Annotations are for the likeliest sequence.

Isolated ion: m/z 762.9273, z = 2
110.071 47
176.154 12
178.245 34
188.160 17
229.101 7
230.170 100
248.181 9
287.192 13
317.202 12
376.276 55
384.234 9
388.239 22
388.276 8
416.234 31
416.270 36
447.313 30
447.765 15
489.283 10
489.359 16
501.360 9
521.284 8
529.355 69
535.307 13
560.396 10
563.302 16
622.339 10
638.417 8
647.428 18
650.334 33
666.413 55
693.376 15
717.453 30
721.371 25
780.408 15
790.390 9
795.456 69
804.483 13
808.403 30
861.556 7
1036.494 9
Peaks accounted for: [(376.276, "y1 +K[TMT6plex]"), (489.359, "y2 +L"), (717.453, "y4 +PM"), (804.483, "y5 +S"), (287.192, "b1 +[TMT6plex]-G"), (416.234, "b2 +E"), (563.302, "b3 +F"), (650.334, "b4 +S"), (721.371, "b5 +A"), (808.403, "b6 +S"), (1036.494, "b8 +PM"), (790.390, "b6-H2O"), (388.239, "a2"), (535.307, "a3"), (622.339, "a4"), (693.376, "a5"), (780.408, "a6"), (230.170, "tag ion")]
Matches:
1. [TMT6plex]-GEFSASPMLK[TMT6plex] - near certain
Modifications: a TMT 6/10/11-plex tag on the N-terminus and a TMT 6/10/11-plex tag on K10; Chemical formula: C63[13C]8H115N13[15N]2O19S; Precursor error: -1.5 ppm; Intensity explained: 48%; Cleavages seen: 8 of 9; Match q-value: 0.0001; Observed mass: 1523.840 Da; Order not shown by the fragments: P7-M8

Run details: The origin of the sample is Homo sapiens. Conditions of this sample: material: secretome (cell culture supernatant). The digesting enzyme was trypsin. The experiment used Q Exactive as its mass spectrometer.